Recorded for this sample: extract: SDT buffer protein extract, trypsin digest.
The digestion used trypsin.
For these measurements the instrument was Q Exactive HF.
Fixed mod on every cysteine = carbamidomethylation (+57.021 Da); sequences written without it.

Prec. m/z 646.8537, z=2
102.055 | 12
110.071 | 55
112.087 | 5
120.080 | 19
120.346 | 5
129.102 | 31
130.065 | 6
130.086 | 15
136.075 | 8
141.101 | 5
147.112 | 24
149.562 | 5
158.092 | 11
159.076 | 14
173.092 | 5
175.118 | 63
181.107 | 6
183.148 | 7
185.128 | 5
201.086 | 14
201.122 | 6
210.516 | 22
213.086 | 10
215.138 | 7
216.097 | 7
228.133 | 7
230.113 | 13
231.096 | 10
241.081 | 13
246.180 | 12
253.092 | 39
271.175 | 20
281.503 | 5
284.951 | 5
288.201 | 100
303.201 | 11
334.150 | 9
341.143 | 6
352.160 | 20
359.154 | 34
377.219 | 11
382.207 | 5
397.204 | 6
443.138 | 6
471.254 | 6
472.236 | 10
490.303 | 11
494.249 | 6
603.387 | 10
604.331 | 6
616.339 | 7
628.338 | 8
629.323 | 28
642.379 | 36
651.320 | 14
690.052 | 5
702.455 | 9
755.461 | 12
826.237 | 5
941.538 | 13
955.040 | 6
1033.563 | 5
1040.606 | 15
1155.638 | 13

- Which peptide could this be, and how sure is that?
  HDVWLPLEGVK, 0.99

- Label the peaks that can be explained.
  102.055: Imm-E
110.071: Imm-H
129.102: y1-H2O
130.086: y1-NH3
147.112: y1
246.180: y2
253.092: b2
303.201: y3
334.150: b3-H2O
352.160: b3
397.204: int. PLEG
642.379: y6
651.320: b5
755.461: y7
941.538: y8
1040.606: y9
1155.638: y10

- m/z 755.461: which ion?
  That peak, m/z 755.461, is y7: the last 7 residues (LPLEGVK), charge 1+.

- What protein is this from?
  Extended synaptotagmin-2-like (LOC116300826, A0A6P8IFY4, Actinia tenebrosa), residues 1171 to 1181.

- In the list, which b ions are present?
  b2, b3 and b5.

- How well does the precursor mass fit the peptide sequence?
  The calculated m/z comes out at 646.8535, for an error of +0.3 ppm.